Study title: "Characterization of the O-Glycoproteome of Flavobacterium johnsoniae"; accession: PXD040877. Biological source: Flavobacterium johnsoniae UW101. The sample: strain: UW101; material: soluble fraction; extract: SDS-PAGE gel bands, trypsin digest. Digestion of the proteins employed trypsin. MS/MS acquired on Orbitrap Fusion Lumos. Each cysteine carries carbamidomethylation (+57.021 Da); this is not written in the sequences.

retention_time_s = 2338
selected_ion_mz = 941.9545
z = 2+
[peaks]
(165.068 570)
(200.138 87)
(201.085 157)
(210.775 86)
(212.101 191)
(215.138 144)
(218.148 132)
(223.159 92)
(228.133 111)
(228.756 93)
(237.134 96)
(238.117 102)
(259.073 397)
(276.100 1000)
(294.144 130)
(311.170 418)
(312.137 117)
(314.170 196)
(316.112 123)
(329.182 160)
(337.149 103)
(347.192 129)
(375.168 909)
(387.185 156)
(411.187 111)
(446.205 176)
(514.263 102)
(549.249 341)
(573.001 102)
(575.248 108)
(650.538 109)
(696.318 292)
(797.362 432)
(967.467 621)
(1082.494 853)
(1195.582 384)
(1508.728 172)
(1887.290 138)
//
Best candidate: M(ox)QVAELLN(deam)GITFSDEAK
Conf.: 0.99
Competing matches: n/a
Modified residues: oxidation on M1 and deamidation on N8
Formula: C81H131N19O30S
Share of listed intensity explained: 80%
Source protein: Methionyl-tRNA formyltransferase (fmt, A5FNN7)
Organism: Flavobacterium johnsoniae
Observed mass: 1881.894 Da
Residues the ladder does not order: M1-Q2, G9-I10, S13-D14, A16-K17
Ion assignments:
y2-H2O 200.138
internal AE 201.085
b2-CH4SO 212.101
internal IT 215.138
y2 218.148
internal QV 228.133
b2-NH3 259.073
b2 276.100
b3-CH4SO 311.170
internal AEL 314.170
internal DEA 316.112
y3-H2O 329.182
y3 347.192
b3 375.168
internal N(deam)GIT 387.185
b4 446.205
y5 549.249
b5 575.248
y6 696.318
y7 797.362
y9 967.467
y10 1082.494
y11 1195.582
y14 1508.728